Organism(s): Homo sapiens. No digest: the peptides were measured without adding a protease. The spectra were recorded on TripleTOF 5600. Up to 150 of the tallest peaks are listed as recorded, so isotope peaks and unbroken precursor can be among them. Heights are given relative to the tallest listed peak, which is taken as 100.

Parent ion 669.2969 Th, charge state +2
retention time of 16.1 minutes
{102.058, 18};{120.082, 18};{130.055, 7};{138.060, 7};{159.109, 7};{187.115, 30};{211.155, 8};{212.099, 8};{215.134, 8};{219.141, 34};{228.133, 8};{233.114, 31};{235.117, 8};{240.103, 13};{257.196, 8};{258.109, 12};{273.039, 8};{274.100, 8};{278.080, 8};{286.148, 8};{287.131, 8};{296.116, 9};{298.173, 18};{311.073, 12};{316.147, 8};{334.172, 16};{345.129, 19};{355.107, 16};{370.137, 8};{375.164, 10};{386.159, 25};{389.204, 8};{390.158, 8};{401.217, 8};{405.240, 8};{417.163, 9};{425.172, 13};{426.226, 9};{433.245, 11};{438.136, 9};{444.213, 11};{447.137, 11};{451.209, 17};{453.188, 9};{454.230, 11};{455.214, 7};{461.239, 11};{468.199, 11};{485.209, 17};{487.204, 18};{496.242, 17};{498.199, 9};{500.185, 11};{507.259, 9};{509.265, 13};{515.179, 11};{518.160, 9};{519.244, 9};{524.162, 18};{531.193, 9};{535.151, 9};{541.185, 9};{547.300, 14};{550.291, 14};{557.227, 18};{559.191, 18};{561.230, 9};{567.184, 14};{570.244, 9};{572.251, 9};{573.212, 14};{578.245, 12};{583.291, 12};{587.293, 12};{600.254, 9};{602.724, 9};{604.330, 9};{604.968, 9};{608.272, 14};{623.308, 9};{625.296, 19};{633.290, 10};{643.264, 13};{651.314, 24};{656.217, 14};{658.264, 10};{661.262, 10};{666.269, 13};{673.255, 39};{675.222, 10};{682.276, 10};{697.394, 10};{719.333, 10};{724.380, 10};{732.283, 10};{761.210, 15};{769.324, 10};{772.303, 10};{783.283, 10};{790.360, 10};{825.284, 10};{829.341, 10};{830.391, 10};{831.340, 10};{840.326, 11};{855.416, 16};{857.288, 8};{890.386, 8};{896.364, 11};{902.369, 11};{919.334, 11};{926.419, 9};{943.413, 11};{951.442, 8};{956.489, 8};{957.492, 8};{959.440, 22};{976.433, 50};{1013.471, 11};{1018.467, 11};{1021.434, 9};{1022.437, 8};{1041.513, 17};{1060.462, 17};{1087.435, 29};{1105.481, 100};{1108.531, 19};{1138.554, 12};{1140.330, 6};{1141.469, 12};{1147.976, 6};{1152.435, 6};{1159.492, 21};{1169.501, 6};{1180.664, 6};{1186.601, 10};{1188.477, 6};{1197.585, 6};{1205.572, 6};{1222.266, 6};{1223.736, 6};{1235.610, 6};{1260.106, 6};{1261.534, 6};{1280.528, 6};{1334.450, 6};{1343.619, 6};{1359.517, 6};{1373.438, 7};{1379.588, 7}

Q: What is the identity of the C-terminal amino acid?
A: Aspartate, written D.

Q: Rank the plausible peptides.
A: SVFVNGDEQEVD
Estimated confidence: 0.99

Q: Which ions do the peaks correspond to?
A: b10 = 1105.48, b9 = 976.43, y2 = 233.11, b2 = 187.12, b10-H2O = 1087.44, b9-NH3 = 959.44, F immonium = 120.08, E immonium = 102.06, b3 = 334.17, b5 = 547.30, b6-NH3 = 587.29, b4 = 433.25, b8-NH3 = 831.34, b8-H2O = 830.39, b7 = 719.33, b6 = 604.33, a2 = 159.11